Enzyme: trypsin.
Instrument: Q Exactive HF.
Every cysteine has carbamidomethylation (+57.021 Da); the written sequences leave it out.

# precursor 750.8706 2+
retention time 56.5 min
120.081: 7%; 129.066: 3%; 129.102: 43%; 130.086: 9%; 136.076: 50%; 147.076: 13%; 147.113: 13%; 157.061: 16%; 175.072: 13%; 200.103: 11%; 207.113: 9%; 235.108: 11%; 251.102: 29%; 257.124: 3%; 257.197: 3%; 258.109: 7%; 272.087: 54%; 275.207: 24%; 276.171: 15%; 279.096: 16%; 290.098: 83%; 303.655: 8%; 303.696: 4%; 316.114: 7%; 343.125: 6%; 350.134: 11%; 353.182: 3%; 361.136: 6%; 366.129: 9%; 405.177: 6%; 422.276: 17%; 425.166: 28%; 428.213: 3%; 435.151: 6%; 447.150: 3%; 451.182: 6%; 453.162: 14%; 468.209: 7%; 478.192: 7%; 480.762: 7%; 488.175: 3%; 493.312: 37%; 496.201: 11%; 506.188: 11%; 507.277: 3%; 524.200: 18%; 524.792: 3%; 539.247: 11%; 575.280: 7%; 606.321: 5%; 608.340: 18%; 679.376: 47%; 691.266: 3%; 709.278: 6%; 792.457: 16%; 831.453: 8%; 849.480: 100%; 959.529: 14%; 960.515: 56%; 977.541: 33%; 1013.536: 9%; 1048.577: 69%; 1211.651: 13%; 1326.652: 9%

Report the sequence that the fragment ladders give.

Neutral precursor mass: 1499.727 Da, from m/z 750.8706 at charge 2+.

y ladder, read from the C-terminal end, beginning with water plus a proton (19.018):
y1 147.113: +128.095 = K
y2 275.207: +128.094 = K
y3 422.276: +147.069 = F
y4 493.312: +71.036 = A
y5 608.340: +115.028 = D
y6 679.376: +71.036 = A
y7 792.457: +113.081 = L/I
y8 849.480: +57.023 = G
y9 977.541: +128.061 = Q
y10 1048.577: +71.036 = A
y11 1211.651: +163.074 = Y
Difference between MH+ and the last y ion: 289.08 = a mass that would fit C(+57.02) + E

Start at 1.007 (a proton) and follow the b series from the N-terminus:
b2 175.072: +174.065 = tentatively S + S
b3 290.098: +115.026 = D
b4 453.162: +163.064 = Y
b5 524.200: +71.038 = A
b7 709.278: +185.078 = a mass that would fit A + N, or G + Q

What the steps support is [174.065 Da]DYAQGLADAFKK; they leave the rest open. L = Leu or Ile.

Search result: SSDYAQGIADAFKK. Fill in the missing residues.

174.065 Da is SS, whose residues add up to 174.064.
The whole peptide comes to 1499.726 Da, against 1499.727 measured.

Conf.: 99%
Fragment matches:
imm(F)	120.081
y1-H2O	129.102
y1-NH3	130.086
imm(Y)	136.076
a2	147.076
y1	147.113
b2-H2O	157.061
b2	175.072
int(AQ)	200.103
int(YA-CO)	207.113
int(YA)	235.108
int(DY-CO)	251.102
int(AQG)	257.124
y2-H2O	257.197
int(ADA)	258.109
b3-H2O	272.087
y2	275.207
int(FK)	276.171
int(DY)	279.096
b3	290.098
int(DYA)	350.134
int(SDY)	366.129
int(ADAF)	405.177
y3	422.276
a4	425.166
b4-H2O	435.151
b4	453.162
int(DYAQ)	478.192
y9-NH3++	480.762
y4	493.312
a5	496.201
b5-H2O	506.188
b5	524.200
y10++	524.792
y11++	606.321
y5	608.340
y6	679.376
b7-H2O	691.266
b7	709.278
y7	792.457
y8	849.480
y9-H2O	959.529
y9-NH3	960.515
y9	977.541
y10	1048.577
y11	1211.651